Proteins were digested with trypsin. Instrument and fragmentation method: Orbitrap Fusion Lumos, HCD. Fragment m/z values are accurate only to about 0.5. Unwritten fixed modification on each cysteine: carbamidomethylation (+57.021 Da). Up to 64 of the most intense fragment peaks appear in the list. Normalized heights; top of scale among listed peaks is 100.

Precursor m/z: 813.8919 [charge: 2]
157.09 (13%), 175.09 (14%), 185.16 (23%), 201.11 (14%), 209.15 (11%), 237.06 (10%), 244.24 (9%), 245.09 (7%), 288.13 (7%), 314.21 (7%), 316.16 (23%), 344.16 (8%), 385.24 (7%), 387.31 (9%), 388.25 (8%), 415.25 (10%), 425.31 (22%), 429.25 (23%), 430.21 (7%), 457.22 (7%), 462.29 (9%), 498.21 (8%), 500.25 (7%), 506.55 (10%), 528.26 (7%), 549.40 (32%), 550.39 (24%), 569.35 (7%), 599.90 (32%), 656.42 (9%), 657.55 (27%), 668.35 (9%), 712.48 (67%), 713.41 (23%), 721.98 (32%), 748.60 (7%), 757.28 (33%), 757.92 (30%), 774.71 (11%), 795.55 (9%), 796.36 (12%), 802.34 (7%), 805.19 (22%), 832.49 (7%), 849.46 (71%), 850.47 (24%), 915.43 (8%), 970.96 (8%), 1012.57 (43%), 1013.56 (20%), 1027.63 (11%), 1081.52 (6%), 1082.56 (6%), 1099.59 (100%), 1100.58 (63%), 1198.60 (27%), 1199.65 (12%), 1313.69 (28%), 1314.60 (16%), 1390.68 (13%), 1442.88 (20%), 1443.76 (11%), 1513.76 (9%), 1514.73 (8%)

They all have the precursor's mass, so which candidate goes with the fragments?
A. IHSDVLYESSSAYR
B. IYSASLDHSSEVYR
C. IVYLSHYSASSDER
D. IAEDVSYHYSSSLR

The answer is IAEDVSYHYSSSLR, option D. The matched b and y ions number 3 for A, 3 for B, 7 for C and 24 for D.

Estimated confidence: near certain, 99%
Assigned peaks:
m/z 1099.59: y9
m/z 849.46: y7
m/z 712.48: y6
m/z 1100.58: y9+i
m/z 1012.57: y8
m/z 757.28: y13(2+)
m/z 599.90: y10(2+)
m/z 721.98: y12(2+)
m/z 549.40: y5
m/z 1313.69: y11
m/z 657.55: y11(2+)
m/z 1198.60: y10
m/z 850.47: y7+i
m/z 713.41: y6+i
m/z 429.25: b4
m/z 185.16: b2
m/z 425.31: y7(2+)
m/z 805.19: prec-H2O(2+)
m/z 1013.56: y8+i
m/z 1442.88: y12
m/z 1314.60: y11+i
m/z 175.09: y1
m/z 157.09: y1-H2O or a2
m/z 1199.65: y10+i
m/z 1443.76: y12+i
m/z 462.29: y4
m/z 1513.76: y13
m/z 915.43: b8
m/z 1514.73: y13+i
m/z 288.13: y2
m/z 314.21: b3
m/z 748.60: y13-H2O(2+)
m/z 430.21: b4+i
m/z 528.26: b5
m/z 500.25: a5
m/z 832.49: y7-NH3
m/z 1081.52: y9-H2O